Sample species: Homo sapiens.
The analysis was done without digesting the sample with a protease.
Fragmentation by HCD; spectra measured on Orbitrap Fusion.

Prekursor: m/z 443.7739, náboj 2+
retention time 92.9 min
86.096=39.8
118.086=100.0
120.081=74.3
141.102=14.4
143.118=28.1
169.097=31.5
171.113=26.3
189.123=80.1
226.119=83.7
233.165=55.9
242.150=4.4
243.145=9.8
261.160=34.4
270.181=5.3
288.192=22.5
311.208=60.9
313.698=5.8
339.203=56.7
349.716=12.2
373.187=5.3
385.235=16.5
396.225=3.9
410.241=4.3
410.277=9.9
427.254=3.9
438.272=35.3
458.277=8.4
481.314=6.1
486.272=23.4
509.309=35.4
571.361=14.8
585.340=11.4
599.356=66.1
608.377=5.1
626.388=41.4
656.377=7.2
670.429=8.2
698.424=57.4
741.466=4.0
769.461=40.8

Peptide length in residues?
9 residues in total.

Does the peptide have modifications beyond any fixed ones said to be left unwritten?
No, there is none to report.

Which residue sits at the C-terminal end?
Valine, symbol V.

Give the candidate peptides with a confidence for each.
FLPAGIVAV
Conf.: 0.99

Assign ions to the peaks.
m/z 86.096: imm(L/I)
m/z 118.086: y1
m/z 120.081: imm(F)
m/z 141.102: PA-CO internal
m/z 169.097: PA internal
m/z 171.113: y2-H2O
m/z 189.123: y2
m/z 226.119: PAG internal
m/z 233.165: a2
m/z 242.150: AGI internal
m/z 261.160: b2
m/z 270.181: y3-H2O
m/z 288.192: y3
m/z 339.203: LPAG internal
m/z 438.272: PAGIV internal
m/z 458.277: a5
m/z 486.272: b5
m/z 509.309: PAGIVA internal
m/z 571.361: a6
m/z 599.356: b6
m/z 626.388: y7
m/z 670.429: a7
m/z 698.424: b7
m/z 741.466: a8
m/z 769.461: b8